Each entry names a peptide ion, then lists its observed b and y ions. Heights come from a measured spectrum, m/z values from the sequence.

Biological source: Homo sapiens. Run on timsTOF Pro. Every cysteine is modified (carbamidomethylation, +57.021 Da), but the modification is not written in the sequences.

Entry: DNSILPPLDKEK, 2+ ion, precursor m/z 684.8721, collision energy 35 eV
404.250|100 y3
430.193|29 b4
632.361|53 y5
729.414|27 y6
826.467|73 y7
939.551|28 y8

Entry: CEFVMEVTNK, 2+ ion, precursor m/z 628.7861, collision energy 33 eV
290.081|47 b2
362.203|76 y3
437.149|27 b3
461.272|42 y4
536.217|44 b4
590.314|64 y5
667.258|37 b5
721.355|100 y6
820.423|82 y7
967.492|89 y8
1096.534|25 y9

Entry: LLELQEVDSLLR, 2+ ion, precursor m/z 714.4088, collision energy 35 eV
227.175|24 b2
288.203|12 y2
356.218|65 b3
401.287|13 y3
469.302|15 b4
488.319|54 y4
597.361|17 b5
603.346|82 y5
702.414|63 y6
726.403|6 b6
825.472|6 b7
831.457|89 y7
940.499|5 b8
959.516|100 y8
1027.531|5 b9
1072.600|65 y9
1140.615|3 b10
1201.642|50 y10
1314.726|7 y11

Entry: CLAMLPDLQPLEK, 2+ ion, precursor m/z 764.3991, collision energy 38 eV
274.122|100 b2
345.159|57 b3
476.200|37 b4
486.292|63 y4
589.284|89 b5
727.435|72 y6
842.462|51 y7
939.515|34 y8
1052.599|22 y9

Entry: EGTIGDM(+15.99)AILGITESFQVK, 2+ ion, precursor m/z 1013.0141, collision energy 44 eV
288.119|78 b3
521.308|49 y4
608.340|80 y5
737.383|33 y6
791.324|7 b8
838.430|46 y7
904.408|43 b9
951.515|72 y8
1008.536|71 y9
1017.492|82 b10
1074.514|9 b11
1121.620|64 y10
1187.598|71 b12
1234.704|100 y11

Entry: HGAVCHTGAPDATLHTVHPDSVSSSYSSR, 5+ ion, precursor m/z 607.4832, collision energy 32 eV
349.183|44 y3
410.680|92 b8^2
446.198|51 b9^2
512.246|41 y4
525.224|39 b5
552.238|72 b11^2
586.265|59 y11^2
587.757|61 b12^2
599.278|76 y5
638.280|49 b13^2
654.794|100 y12^2
662.283|45 b6
686.310|71 y6
754.852|48 y14^2
763.352|59 b15^2
773.342|36 y7
813.876|43 b16^2
820.352|41 b8
823.382|57 y15^2
872.411|42 y8
891.389|34 b9
930.448|56 y17^2
959.443|37 y9
1023.480|12 y19^2
1081.495|69 b21^2
1174.506|31 b12
1174.545|58 b23^2
1308.582|31 y12
1388.638|45 b14
1508.698|36 y14

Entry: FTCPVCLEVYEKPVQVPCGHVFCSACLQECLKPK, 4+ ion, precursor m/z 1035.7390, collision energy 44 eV
244.166|100 y2
409.154|91 b3
605.275|54 b5
765.306|67 b6
878.390|60 b7
975.479|81 b16^2
1007.432|64 b8
1095.999|65 y18^2
1132.531|83 b19^2
1145.534|69 y19^2
1246.628|47 y10
1307.624|52 y22^2
1436.192|70 y24^2

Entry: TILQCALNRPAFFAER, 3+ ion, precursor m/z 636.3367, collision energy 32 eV
328.223|38 b3
522.267|12 y4
554.288|24 y9^2
610.830|63 y10^2
616.312|26 b5
646.349|37 y11^2
669.336|28 y5
687.349|30 b6
726.364|35 y12^2
790.394|52 y13^2
802.424|47 b14^2
837.425|41 y7
846.936|100 y14^2
914.476|14 b8

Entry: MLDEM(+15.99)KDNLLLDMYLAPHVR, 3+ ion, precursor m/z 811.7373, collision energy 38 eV
411.246|5 y3
508.299|44 y4
553.746|56 b9^2
579.336|46 y5
610.289|60 b10^2
636.237|44 b5
666.831|53 b11^2
692.420|77 y6
724.344|94 b12^2
764.332|40 b6
855.484|41 y7
963.456|28 b16^2
986.524|100 y8
993.402|33 b8
1101.551|76 y9
1106.486|65 b9
1151.582|73 y19^2
1214.635|39 y10
1219.570|26 b10
1327.719|65 y11
1332.654|47 b11

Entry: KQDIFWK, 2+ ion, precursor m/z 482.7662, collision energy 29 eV
257.161|67 b2
480.261|100 y3
485.272|42 b4
593.345|45 y4
632.340|63 b5
708.372|47 y5
818.420|29 b6
836.430|84 y6

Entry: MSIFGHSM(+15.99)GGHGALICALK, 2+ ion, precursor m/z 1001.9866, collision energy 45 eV
331.234|79 y3
491.265|37 y4
717.433|65 y6
760.345|100 b7
845.491|85 y8
1096.593|89 y11

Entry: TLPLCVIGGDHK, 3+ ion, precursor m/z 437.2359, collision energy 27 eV
456.220|67 y4
513.242|100 y5
548.284|74 y10^2
626.326|92 y6
725.394|84 y7
885.425|72 y8
998.509|46 y9